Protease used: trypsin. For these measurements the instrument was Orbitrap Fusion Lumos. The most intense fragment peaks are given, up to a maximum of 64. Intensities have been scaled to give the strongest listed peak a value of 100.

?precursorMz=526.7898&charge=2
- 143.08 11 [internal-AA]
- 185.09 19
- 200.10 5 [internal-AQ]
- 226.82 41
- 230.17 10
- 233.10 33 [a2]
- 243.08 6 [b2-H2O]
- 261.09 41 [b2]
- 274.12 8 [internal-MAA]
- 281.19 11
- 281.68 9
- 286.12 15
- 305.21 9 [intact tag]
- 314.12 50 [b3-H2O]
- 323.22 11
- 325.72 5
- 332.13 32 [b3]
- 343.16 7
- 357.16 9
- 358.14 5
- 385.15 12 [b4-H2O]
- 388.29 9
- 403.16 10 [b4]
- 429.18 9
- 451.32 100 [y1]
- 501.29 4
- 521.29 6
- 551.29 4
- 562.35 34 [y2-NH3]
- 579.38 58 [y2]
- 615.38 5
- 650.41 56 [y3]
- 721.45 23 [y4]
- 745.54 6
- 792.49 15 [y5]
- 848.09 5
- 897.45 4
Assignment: EMAAAQK[TMTpro]
Certainty: 0.99
Also possible: none in contention
Modified residues: a TMTpro tag on K7
Elemental formula: C38[13C]7H78N10[15N]2O14S
Theoretical neutral mass: 1051.5657 Da
Precursor error: -0.6 ppm
Precursor neutral mass: 1051.565 Da
Order not shown by the fragments: E1-M2